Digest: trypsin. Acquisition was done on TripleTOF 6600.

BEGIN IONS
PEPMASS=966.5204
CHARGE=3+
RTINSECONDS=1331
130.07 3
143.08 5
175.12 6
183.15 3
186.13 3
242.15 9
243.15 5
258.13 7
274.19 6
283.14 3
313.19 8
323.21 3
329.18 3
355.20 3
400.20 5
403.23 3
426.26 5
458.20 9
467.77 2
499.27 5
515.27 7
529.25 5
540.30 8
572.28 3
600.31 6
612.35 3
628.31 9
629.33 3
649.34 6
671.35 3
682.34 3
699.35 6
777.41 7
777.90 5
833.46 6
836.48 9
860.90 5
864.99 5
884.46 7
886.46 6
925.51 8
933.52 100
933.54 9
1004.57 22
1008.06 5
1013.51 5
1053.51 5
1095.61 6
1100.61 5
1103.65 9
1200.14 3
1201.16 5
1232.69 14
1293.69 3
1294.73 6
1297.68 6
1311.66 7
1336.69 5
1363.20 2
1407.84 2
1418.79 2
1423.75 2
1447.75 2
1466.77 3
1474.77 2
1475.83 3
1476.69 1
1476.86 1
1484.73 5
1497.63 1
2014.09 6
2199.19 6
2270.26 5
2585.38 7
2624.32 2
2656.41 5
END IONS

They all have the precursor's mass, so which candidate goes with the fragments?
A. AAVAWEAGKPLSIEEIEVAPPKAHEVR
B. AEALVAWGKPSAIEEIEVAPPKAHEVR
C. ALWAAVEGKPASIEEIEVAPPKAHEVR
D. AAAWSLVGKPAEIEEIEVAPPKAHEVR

A
Matched b and y ion counts: 25 for A, 12 for B, 13 for C and 17 for D.

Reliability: high
Peak annotations:
y8 933.52
y9 1004.57
y11 1232.69
b6 628.31
internal-AWEA 458.20
b3 242.15
y7 836.48
y10 1103.65
b4 313.19
internal-PLSIE 540.30
b9 884.46
y23 2585.38
y2 274.19
y1 175.12
b7 699.35
b16^2 833.46
b13 1294.73
y18 2014.09
y20 2199.19
y21 2270.26
y24 2656.41
b5 499.27
b2 143.08
y22^2 1200.14
internal-PPK 323.21
y3 403.23
a7 671.35
b14 1423.75
b25 2624.32